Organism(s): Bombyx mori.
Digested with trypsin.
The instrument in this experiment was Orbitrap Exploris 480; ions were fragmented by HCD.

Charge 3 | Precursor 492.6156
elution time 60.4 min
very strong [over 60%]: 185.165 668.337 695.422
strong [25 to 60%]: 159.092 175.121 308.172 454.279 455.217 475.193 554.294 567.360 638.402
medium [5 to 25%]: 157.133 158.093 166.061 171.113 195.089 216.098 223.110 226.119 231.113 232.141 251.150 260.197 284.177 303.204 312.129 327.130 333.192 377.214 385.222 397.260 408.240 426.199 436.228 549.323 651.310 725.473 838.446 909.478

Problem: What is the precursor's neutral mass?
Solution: 1474.825 Da = 3 × (m/z − 1.00728).

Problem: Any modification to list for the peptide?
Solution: No modification to report.

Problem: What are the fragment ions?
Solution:
  260.20 y2+ +LK
  397.26 y3+ +H
  454.28 y4+ +G
  567.36 y5+ +I
  638.40 y6+ +A
  695.42 y7+ +G
  455.22 b4+
  554.29 b5+ +V
  668.34 b6+ +N
  838.45 b8+ +LG
  909.48 b9+ +A
  651.31 b6-NH3+
  171.11 LG internal
  195.09 GH internal
  251.15 HL internal
  308.17 IGH internal
  327.13 PND internal
  426.20 PNDV internal

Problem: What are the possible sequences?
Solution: KPNDVNLGAIGHLK, 99%

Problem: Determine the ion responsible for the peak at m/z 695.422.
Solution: The signal at m/z 695.422 is annotated y7+: the last 7 residues (GAIGHLK), charge 1+.

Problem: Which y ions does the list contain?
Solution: y2, y3, y4, y5, y6 and y7.

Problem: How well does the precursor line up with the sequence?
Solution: theoretical_mz=492.6158; error=-0.4 ppm.